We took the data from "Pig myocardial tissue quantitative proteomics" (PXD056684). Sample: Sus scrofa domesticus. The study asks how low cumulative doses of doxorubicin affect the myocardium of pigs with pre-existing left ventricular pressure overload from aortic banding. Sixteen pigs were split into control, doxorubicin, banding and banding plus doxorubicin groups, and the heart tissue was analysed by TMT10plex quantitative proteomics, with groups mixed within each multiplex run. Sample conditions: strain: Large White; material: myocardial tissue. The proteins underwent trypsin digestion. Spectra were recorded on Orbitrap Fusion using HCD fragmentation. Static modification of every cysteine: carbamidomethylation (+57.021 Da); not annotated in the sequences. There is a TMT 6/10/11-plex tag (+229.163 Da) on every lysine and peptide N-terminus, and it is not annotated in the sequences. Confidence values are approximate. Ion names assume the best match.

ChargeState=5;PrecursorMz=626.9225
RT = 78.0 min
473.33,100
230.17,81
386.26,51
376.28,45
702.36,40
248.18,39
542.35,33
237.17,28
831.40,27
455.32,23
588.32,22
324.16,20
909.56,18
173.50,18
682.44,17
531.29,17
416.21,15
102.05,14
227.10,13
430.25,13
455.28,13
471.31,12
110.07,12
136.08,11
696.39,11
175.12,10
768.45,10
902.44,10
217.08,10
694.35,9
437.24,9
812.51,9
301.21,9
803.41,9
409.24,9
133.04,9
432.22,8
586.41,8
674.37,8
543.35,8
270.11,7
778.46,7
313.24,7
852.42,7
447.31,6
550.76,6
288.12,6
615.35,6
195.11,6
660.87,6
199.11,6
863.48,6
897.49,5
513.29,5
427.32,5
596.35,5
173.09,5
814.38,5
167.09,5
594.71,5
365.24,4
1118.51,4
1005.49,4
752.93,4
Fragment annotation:
- 102.05: imm(E)
- 133.04: imm(C(cam))
- 173.09: int. AT
- 195.11: int. PP
- 199.11: int. PE-CO
- 217.08: int. TD
- 227.10: int. PE
- 230.17: cleaved tag
- 237.17: y2 2+
- 270.11: int. ETG-H2O
- 288.12: int. ETG
- 301.21: b1
- 324.16: int. PPE
- 376.28: y1
- 430.25: b2
- 437.24: int. PPEI
- 455.28: y6 2+
- 455.32: y2-H2O
- 473.33: y2
- 513.29: b3-H2O
- 531.29: b3
- 586.41: y3
- 588.32: b4
- 615.35: int. CPK
- 674.37: a5
- 682.44: y8 2+
- 702.36: b5
- 778.46: int. PKPPE
- 803.41: a6
- 812.51: y5
- 814.38: b6-NH3
- 831.40: b6
- 863.48: y11 2+
- 902.44: b7
- 909.56: y6
- 1118.51: b9
Best candidate: AETGNEATDATDDSCPKPPEIPK
Conf.: 99%
PTMs: only the fixed ones
Chemical formula: C124[13C]12H219N30[15N]3O48S
Precursor error: +0.5 ppm
Share of listed intensity explained: 66%
Cleavages seen: 15 of 22
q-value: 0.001
Measured neutral mass: 3129.576 Da
Residues the ladder does not order: T8-D9, A10-D12, D13-C15, P16-K17, P19-E20